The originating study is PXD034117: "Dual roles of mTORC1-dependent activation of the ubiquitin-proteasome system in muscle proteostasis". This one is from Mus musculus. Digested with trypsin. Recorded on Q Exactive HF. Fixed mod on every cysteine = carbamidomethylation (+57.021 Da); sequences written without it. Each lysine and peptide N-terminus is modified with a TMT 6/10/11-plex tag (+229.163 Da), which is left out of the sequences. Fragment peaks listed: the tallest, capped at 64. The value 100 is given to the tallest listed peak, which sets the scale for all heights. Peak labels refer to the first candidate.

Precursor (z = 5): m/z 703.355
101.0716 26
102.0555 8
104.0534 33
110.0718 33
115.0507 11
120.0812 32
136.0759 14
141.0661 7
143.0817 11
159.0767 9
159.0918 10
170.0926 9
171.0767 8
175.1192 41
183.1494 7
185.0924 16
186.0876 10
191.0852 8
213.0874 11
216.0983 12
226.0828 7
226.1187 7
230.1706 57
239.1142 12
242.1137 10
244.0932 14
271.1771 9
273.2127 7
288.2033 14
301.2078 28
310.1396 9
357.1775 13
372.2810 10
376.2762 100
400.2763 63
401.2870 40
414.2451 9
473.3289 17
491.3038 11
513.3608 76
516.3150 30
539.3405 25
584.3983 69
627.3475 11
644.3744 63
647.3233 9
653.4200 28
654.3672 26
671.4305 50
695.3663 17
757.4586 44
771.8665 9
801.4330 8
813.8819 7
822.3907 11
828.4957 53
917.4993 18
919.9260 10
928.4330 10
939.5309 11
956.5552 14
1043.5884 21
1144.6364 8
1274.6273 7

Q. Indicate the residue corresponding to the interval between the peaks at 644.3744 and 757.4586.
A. Observed 113.0842, residue mass 113.0841, matched to leucine or isoleucine (L/I).

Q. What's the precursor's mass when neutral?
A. Take the m/z, subtract 1.00728, multiply what remains by 5, and you get 3511.739 Da.

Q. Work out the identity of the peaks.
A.
101.0716,Q immonium
102.0555,E immonium
104.0534,M immonium
110.0718,H immonium
115.0507,int. GG
141.0661,int. AS-H2O
159.0767,int. AS
175.1192,y1
185.0924,int. PD-CO
186.0876,int. GQ
213.0874,int. PD
216.0983,int. SQ
226.0828,int. NE-H2O
230.1706,intact tag
239.1142,int. HT
244.0932,int. NE
271.1771,y2-NH3
273.2127,a1
288.2033,y2
301.2078,b1
357.1775,int. IQD
372.2810,a2
400.2763,b2
401.2870,y3
513.3608,b3
516.3150,y4
584.3983,b4
627.3475,y5-NH3
644.3744,y5
653.4200,b5-H2O
671.4305,b5
757.4586,y6
771.8665,b12²⁺
813.8819,b13-NH3²⁺
822.3907,b13²⁺
828.4957,y7
917.4993,b7
919.9260,b15-NH3²⁺
928.4330,b15²⁺
939.5309,y8-NH3
956.5552,y8
1043.5884,y9
1144.6364,y10
1274.6273,b10

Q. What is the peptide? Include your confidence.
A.
* AVLASMDNENMHTPDIGGQGTTSQAIQDIIR [99%]

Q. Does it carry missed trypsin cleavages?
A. No missed sites.

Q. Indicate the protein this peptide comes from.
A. Isocitrate dehydrogenase [NAD] subunit gamma 1, mitochondrial (Idh3g, P70404), residues 351 to 381.

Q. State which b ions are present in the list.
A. b1, b2, b3, b4, b5, b7, b10, b12, b13 and b15.

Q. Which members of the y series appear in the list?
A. y1, y2, y3, y4, y5, y6, y7, y8, y9 and y10.